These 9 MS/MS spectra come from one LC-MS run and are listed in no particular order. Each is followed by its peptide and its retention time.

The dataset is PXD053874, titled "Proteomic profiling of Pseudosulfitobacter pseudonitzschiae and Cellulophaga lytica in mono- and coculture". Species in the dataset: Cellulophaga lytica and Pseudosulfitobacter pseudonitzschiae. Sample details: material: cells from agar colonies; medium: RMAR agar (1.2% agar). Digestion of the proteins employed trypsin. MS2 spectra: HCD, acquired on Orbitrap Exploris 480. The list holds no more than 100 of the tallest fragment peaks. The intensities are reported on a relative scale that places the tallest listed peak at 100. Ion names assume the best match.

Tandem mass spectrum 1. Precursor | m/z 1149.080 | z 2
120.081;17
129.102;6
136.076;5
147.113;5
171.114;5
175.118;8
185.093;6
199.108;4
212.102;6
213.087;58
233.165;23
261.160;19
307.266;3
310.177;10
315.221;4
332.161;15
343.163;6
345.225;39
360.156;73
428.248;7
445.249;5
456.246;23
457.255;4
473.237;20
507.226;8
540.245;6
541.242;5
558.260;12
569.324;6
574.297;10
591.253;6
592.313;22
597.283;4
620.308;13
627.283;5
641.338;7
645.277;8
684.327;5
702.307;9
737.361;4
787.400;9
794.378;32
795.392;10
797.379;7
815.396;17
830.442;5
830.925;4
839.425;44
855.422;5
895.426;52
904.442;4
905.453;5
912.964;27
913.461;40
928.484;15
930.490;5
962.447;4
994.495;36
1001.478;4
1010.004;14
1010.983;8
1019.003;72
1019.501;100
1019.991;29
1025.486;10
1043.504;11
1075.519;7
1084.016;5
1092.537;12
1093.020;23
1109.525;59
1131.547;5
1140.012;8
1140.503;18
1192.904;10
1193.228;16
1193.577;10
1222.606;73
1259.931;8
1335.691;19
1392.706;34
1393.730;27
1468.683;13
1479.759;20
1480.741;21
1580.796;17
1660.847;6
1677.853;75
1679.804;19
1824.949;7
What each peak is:
175.118	y1 +R
345.225	y3 +GL
574.297	y5 +ND
737.361	y6 +Y
794.378	y7 +G
895.426	y8 +T
994.495	y9 +V
1109.525	y10 +D
1222.606	y11 +I
1335.691	y12 +I
1392.706	y13 +G
1479.759	y14 +S
1580.796	y15 +T
1677.853	y16 +P
839.425	y16²⁺
912.964	y17²⁺ +F
1019.003	y19²⁺ +PD
1092.537	y20²⁺ +F
261.160	b2 +LF
473.237	b4 +PD
620.308	b5 +F
905.453	b8 +PTS
1660.847	y16-NH3
830.925	y16-NH3²⁺
904.442	y17-NH3²⁺
1010.004	y19-H2O²⁺
1084.016	y20-NH3²⁺
233.165	a2
445.249	a4
592.313	a5
171.114	GI internal
185.093	PD-CO internal
199.108	PT internal
213.087	PD internal
343.163	PTSG internal
360.156	FPD internal
456.246	PTSGI internal
507.226	FPDF internal
558.260	PDFPT internal
120.081	immonium F
136.076	immonium Y
913.461	y17²⁺+i
1019.501	y19²⁺+i
Matches:
1. LFPDFPTSGIIDVTGYNDGLR - 99%
Eluted at 47.1 min

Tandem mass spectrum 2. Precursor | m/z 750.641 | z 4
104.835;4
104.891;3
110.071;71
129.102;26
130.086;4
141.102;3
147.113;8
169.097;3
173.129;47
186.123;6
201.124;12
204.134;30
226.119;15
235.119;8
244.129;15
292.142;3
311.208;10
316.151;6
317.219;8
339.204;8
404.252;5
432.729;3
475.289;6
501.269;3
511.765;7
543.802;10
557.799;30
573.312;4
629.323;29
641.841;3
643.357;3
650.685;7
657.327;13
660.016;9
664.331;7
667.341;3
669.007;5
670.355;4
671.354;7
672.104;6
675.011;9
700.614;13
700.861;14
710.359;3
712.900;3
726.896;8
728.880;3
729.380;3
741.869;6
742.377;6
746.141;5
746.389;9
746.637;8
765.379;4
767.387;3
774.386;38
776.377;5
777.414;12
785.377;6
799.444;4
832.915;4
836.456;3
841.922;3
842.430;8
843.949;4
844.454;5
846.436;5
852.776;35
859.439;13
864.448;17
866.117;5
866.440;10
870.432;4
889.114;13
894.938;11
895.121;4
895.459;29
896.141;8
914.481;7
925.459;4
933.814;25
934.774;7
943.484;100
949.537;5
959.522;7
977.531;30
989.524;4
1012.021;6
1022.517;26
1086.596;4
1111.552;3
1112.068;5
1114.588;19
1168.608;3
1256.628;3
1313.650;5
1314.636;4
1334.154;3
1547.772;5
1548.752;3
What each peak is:
147.113	y1 +K
204.134	y2 +G
317.219	y3 +I
404.252	y4 +S
475.289	y5 +A
767.387	y7 +YE
925.459	y9 +GT
1022.517	y10 +P
511.765	y10²⁺
1256.628	y12 +PH
1313.650	y13 +G
657.327	y13²⁺
1547.772	y15 +PH
774.386	y15²⁺
859.439	y17²⁺ +GI
943.484	y19²⁺ +PA
629.323	y19³⁺
1012.021	y20²⁺ +H
675.011	y20³⁺
1112.068	y22²⁺ +SL
1168.608	y23²⁺ +I
852.776	y25³⁺ +GY
933.814	y27³⁺ +DK
700.614	y27⁴⁺
728.880	y28⁴⁺ +I
201.124	b2 +SI
316.151	b3 +D
501.269	b5 +KG
664.331	b6 +Y
777.414	b7 +I
864.448	b8 +S
432.729	b8²⁺
977.531	b9 +L
1114.588	b10 +H
557.799	b10²⁺
641.841	b12²⁺ +PA
670.355	b13²⁺ +G
726.896	b14²⁺ +I
843.949	b16²⁺ +PH
989.524	b19²⁺ +GPH
660.016	b19³⁺
842.430	b24³⁺
895.121	b26³⁺ +AS
129.102	y1-H2O
130.086	y1-NH3
186.123	y2-H2O
765.379	y15-H2O²⁺
846.436	b8-H2O
959.522	b9-H2O
173.129	a2
836.456	a8
949.537	a9
1086.596	a10
746.141	precursor-H2O⁴⁺
746.389	precursor-NH3⁴⁺
141.102	PA-CO internal
169.097	PA internal
226.119	PAG internal
235.119	HP internal
244.129	DK internal
292.142	PHG internal
339.204	PAGI internal
573.312	PAGIPH internal
110.071	immonium H
700.861	y27⁴⁺+i
746.637	precursor-NH3⁴⁺+i
844.454	b16²⁺+i
Matches:
1. SIDKGYISLHPAGIPHGPHPGTYEASIGK - 99%
Eluted at 24.3 min

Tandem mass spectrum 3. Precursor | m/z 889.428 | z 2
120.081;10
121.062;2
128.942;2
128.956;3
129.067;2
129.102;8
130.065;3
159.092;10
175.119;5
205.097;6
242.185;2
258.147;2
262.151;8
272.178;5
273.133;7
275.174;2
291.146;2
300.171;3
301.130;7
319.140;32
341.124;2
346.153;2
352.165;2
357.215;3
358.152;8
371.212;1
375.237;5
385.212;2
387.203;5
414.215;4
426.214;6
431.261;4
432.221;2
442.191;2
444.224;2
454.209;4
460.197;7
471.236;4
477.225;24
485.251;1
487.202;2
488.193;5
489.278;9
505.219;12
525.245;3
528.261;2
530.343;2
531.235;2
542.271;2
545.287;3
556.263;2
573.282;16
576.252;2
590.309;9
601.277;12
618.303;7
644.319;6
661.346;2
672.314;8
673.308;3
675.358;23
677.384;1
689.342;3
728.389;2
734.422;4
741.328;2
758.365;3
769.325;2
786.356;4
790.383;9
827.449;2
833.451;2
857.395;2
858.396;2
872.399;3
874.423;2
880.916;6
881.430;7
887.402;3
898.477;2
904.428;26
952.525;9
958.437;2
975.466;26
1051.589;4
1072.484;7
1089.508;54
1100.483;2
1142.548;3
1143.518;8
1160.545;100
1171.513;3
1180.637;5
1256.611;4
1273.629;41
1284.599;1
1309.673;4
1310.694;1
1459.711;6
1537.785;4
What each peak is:
175.119	y1 +R
262.151	y2 +S
375.237	y3 +L
489.278	y4 +N
675.358	y5 +W
790.383	y6 +D
904.428	y7 +N
975.466	y8 +A
1089.508	y9 +N
1160.545	y10 +A
1273.629	y11 +L
1459.711	y12 +W
205.097	b2 +FG
319.140	b3 +N
505.219	b4 +W
618.303	b5 +L
689.342	b6 +A
874.423	b8 +NA
887.402	y7-NH3
958.437	y8-NH3
1072.484	y9-NH3
1143.518	y10-NH3
1256.611	y11-NH3
301.130	b3-H2O
488.193	b4-NH3
601.277	b5-NH3
672.314	b6-NH3
786.356	b7-NH3
857.395	b8-NH3
291.146	a3
477.225	a4
590.309	a5
661.346	a6
880.916	precursor-NH3²⁺
272.178	WL-CO internal
300.171	WL internal
358.152	GNW internal
414.215	NWL internal
471.236	GNWL internal
485.251	NWLA internal
120.081	immonium F
159.092	immonium W
858.396	b8-NH3+i
Matches:
1. FGNWLANANDWNLSR - 99%
Another precursor seems to contribute: LKDLEEVAFGFVGVQK, charge 2, m/z 889.99; its peaks: b2 242.185, b3 357.215, y4 431.261, y7 734.422, b7 827.449, y9 952.525, y10 1051.589, y11 1180.637, y12 1309.673, y14 1537.785
Eluted at 41.1 min

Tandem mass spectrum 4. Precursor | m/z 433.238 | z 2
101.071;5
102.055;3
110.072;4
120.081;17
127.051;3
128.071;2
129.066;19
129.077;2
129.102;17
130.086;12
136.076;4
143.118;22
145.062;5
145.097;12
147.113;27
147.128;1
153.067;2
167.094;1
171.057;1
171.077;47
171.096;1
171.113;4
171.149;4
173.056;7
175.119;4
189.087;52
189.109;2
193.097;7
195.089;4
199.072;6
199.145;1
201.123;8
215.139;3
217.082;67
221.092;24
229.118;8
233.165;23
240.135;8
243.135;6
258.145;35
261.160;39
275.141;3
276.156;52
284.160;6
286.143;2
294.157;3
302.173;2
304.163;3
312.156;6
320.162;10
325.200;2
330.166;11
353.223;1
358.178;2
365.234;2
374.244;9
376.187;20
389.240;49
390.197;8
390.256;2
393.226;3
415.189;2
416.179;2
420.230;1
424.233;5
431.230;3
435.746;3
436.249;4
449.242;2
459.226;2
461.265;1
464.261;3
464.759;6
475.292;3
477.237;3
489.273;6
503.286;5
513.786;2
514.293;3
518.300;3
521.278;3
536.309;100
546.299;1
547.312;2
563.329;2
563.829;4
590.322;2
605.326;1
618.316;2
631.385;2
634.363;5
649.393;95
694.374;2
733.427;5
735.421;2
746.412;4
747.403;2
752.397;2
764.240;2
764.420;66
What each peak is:
147.113	y1 +K
276.156	y2 +E
389.240	y3 +I
536.309	y4 +F
649.393	y5 +I
325.200	y5²⁺
764.420	y6 +D
217.082	b2 +TD
330.166	b3 +I
477.237	b4 +F
590.322	b5 +I
129.102	y1-H2O
130.086	y1-NH3
258.145	y2-H2O
518.300	y4-H2O
631.385	y5-H2O
746.412	y6-H2O
199.072	b2-H2O
312.156	b3-H2O
459.226	b4-H2O
189.087	a2
302.173	a3
449.242	a4
424.233	precursor-H2O²⁺
201.123	DI-CO internal
215.139	IE-CO internal
229.118	DI internal
233.165	IF-CO internal
243.135	IE internal
261.160	IF internal
374.244	IFI internal
376.187	DIF internal
489.273	DIFI internal
503.286	IFIE internal
102.055	immonium E
120.081	immonium F
Matches:
1. TDIFIEK - 99%
Eluted at 24.5 min

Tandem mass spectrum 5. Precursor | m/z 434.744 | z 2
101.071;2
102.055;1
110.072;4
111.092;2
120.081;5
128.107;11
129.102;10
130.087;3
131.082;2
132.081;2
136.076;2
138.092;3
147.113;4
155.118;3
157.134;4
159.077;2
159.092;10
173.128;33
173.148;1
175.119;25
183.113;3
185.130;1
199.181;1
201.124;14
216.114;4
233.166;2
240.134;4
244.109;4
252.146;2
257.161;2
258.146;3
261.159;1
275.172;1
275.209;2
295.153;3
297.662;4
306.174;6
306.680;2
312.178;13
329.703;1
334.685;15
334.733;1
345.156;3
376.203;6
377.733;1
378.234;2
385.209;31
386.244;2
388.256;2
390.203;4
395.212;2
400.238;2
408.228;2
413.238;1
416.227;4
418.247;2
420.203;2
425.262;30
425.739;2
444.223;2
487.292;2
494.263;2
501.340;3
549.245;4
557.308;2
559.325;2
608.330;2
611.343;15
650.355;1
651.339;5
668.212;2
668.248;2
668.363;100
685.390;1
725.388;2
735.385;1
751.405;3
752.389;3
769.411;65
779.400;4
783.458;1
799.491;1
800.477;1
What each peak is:
175.119	y1 +R
312.178	y2 +H
425.262	y3 +L
611.343	y4 +W
306.174	y4²⁺
668.363	y5 +G
334.685	y5²⁺
769.411	y6 +T
385.209	y6²⁺
201.124	b2 +VT
258.146	b3 +G
444.223	b4 +W
557.308	b5 +L
295.153	y2-NH3
297.662	y4-NH3²⁺
651.339	y5-NH3
751.405	y6-H2O
752.389	y6-NH3
376.203	y6-H2O²⁺
183.113	b2-H2O
240.134	b3-H2O
173.128	a2
416.227	a4
425.739	precursor-H2O²⁺
131.082	TG-CO internal
159.077	TG internal
216.114	GW-CO internal
244.109	GW internal
345.156	TGW internal
110.072	immonium H
159.092	immonium W
Matches:
1. VTGWLHR - 99%
Eluted at 18.4 min

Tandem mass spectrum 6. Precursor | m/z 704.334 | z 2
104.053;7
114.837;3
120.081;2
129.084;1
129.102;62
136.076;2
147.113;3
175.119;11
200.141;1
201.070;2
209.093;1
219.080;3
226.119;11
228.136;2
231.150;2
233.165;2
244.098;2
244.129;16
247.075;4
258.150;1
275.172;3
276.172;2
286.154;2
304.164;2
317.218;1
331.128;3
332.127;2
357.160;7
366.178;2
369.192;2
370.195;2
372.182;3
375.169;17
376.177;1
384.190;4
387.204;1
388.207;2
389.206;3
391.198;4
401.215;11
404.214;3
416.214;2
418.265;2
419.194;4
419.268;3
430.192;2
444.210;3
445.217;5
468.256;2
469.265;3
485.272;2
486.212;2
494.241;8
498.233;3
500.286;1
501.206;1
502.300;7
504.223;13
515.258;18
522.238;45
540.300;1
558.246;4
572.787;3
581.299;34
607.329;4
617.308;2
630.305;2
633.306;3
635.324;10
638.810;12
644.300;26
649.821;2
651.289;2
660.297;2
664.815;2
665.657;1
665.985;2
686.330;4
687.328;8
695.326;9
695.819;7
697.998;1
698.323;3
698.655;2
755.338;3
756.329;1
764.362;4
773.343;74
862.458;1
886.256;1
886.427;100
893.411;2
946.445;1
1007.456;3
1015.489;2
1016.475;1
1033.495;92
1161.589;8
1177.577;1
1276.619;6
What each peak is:
175.119	y1 +R
304.164	y2 +E
401.215	y3 +P
515.258	y4 +N
644.300	y5 +E
773.343	y6 +E
886.427	y7 +I
1033.495	y8 +F
1161.589	y9 +K
581.299	y9²⁺
1276.619	y10 +D
638.810	y10²⁺
247.075	b2 +MD
375.169	b3 +K
522.238	b4 +F
635.324	b5 +I
764.362	b6 +E
893.411	b7 +E
1007.456	b8 +N
504.223	b8²⁺
286.154	y2-H2O
384.190	y3-NH3
498.233	y4-NH3
755.338	y6-H2O
1015.489	y8-H2O
1016.475	y8-NH3
572.787	y9-NH3²⁺
630.305	y10-NH3²⁺
357.160	b3-H2O
617.308	b5-H2O
219.080	a2
494.241	a4
607.329	a5
695.326	precursor-H2O²⁺
695.819	precursor-NH3²⁺
244.129	DK internal
276.172	KF internal
391.198	DKF internal
104.053	immonium M
120.081	immonium F
Matches:
1. MDKFIEENPER - 99%
Eluted at 17.9 min

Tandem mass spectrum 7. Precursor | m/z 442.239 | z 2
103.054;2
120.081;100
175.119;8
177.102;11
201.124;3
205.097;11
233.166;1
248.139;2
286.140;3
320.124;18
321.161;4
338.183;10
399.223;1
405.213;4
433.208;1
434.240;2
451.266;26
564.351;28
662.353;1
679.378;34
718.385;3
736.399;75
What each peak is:
175.119	y1 +R
338.183	y2 +Y
451.266	y3 +L
564.351	y4 +I
679.378	y5 +D
736.399	y6 +G
205.097	b2 +FG
320.124	b3 +D
433.208	b4 +I
434.240	y3-NH3
662.353	y5-NH3
718.385	y6-H2O
177.102	a2
405.213	a4
286.140	GDI internal
399.223	GDIL internal
120.081	immonium F
Matches:
1. FGDILYR - 99%
Eluted at 28.3 min

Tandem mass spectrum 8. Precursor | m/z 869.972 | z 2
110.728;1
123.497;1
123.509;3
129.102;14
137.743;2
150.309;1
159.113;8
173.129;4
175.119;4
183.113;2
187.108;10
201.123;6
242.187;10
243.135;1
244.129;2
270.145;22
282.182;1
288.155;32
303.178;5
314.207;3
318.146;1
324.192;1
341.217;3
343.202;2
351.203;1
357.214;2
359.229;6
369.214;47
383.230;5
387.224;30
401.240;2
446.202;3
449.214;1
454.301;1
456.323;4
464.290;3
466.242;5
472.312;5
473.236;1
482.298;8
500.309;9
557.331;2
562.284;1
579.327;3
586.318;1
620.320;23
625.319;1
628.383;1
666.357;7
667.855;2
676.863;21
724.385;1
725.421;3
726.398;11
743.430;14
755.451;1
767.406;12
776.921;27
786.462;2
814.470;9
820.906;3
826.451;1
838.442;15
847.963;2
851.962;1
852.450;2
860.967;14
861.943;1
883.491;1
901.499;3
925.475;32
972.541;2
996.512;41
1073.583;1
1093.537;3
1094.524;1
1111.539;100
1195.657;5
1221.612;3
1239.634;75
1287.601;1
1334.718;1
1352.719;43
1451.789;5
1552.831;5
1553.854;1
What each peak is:
175.119	y1 +R
303.178	y3 +GA
466.242	y4 +Y
579.327	y5 +L
666.357	y6 +S
767.406	y7 +T
838.442	y8 +A
925.475	y9 +S
996.512	y10 +A
1111.539	y11 +D
1239.634	y12 +K
620.320	y12²⁺
1352.719	y13 +L
676.863	y13²⁺
1451.789	y14 +V
726.398	y14²⁺
1552.831	y15 +T
776.921	y15²⁺
826.451	y16²⁺ +V
187.108	b2 +SV
288.155	b3 +T
387.224	b4 +V
500.309	b5 +L
743.430	b7 +KD
814.470	b8 +A
901.499	b9 +S
972.541	b10 +A
1073.583	b11 +T
449.214	y4-NH3
1093.537	y11-H2O
1221.612	y12-H2O
1334.718	y13-H2O
667.855	y13-H2O²⁺
270.145	b3-H2O
369.214	b4-H2O
482.298	b5-H2O
725.421	b7-H2O
883.491	b9-H2O
159.113	a2
359.229	a4
472.312	a5
860.967	precursor-H2O²⁺
173.129	VT-CO internal
183.113	VT-H2O internal
201.123	VT internal
242.187	LK internal
244.129	KD internal
314.207	TVL internal
357.214	LKD internal
Matches:
1. SVTVLKDASATSLYGAR - 99%
Eluted at 25.3 min

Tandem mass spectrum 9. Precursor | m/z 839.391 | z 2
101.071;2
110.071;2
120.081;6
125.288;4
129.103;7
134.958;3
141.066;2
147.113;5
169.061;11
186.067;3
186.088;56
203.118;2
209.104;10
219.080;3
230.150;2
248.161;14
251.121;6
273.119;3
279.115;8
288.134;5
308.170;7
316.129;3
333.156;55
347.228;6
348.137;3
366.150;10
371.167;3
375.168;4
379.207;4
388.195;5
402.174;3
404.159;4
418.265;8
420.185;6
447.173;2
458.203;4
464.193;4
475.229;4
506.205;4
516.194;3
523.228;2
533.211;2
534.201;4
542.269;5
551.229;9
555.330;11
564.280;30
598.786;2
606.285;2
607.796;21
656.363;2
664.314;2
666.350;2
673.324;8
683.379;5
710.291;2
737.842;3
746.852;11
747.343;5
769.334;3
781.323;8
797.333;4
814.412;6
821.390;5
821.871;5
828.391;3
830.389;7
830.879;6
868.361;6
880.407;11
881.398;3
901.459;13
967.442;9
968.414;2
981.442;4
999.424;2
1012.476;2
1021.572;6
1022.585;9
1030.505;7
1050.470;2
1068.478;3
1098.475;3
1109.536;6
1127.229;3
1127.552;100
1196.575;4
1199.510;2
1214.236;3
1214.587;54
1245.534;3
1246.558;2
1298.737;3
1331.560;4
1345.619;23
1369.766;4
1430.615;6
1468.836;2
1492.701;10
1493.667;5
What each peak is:
147.113	y1 +K
248.161	y2 +T
347.228	y3 +V
418.265	y4 +A
555.330	y5 +H
683.379	y6 +Q
814.412	y7 +M
901.459	y8 +S
1030.505	y9 +E
1127.552	y10 +P
564.280	y10²⁺
1214.587	y11 +S
607.796	y11²⁺
1345.619	y12 +M
673.324	y12²⁺
1492.701	y13 +F
746.852	y13²⁺
186.088	b2 +GQ
333.156	b3 +F
464.193	b4 +M
551.229	b5 +S
1331.560	b12
1430.615	b13 +V
129.103	y1-H2O
230.150	y2-H2O
666.350	y6-NH3
1012.476	y9-H2O
1109.536	y10-H2O
1196.575	y11-H2O
598.786	y11-H2O²⁺
664.314	y12-H2O²⁺
737.842	y13-H2O²⁺
169.061	b2-NH3
316.129	b3-NH3
447.173	b4-NH3
533.211	b5-H2O
534.201	b5-NH3
830.389	precursor-H2O²⁺
830.879	precursor-NH3²⁺
209.104	HA internal
219.080	MS internal
251.121	FM-CO internal
279.115	FM internal
308.170	HAV internal
348.137	FMS-H2O internal
366.150	FMS internal
710.291	PESMQH internal
101.071	immonium Q
110.071	immonium H
120.081	immonium F
Matches:
1. GQFMSPESMQHAVTK - 99%
Eluted at 23.7 min